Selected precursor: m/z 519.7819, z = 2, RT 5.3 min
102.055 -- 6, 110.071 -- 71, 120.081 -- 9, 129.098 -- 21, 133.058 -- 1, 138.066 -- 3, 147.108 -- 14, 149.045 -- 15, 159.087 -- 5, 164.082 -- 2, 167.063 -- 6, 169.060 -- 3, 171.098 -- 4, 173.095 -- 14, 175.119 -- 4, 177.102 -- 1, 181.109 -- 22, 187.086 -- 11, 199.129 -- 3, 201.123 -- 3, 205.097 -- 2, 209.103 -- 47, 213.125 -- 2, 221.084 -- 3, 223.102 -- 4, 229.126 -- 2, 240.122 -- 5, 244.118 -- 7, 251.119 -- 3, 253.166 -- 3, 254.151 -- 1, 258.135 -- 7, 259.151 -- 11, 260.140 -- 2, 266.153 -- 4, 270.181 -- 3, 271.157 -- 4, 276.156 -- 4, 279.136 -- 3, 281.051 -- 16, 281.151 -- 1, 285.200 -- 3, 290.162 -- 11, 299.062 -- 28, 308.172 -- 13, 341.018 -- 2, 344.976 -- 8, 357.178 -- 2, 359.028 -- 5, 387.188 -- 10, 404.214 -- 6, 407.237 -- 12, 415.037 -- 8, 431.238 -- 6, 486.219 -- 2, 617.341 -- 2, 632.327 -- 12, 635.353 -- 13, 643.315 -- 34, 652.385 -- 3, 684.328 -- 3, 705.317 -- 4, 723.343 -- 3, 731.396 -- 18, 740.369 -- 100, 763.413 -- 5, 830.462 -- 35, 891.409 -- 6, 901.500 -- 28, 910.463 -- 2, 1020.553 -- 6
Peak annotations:
immonium E 102.055
immonium H 110.071
a2 181.109
b2 209.103
y4-H2O(2+) 251.119
int(AVV) 270.181
y2 276.156
b3-H2O 290.162
b3 308.172
int(LDQ) 357.178
y3-NH3 387.188
y3 404.214
b4 407.237
int(LDQE) 486.219
b6-H2O 617.341
y5 632.327
b6 635.353
y6 731.396
b7 763.413
y7 830.462
y8 901.500
Best hit: HAVVLDQEK
Match confidence: confident, 99%
Other possibilities: n/a
Intensity explained: 44% | Bonds covered: 6 of 8 | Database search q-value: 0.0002 | Precursor neutral mass: 1037.549 Da

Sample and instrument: Enzyme used for proteolysis: trypsin.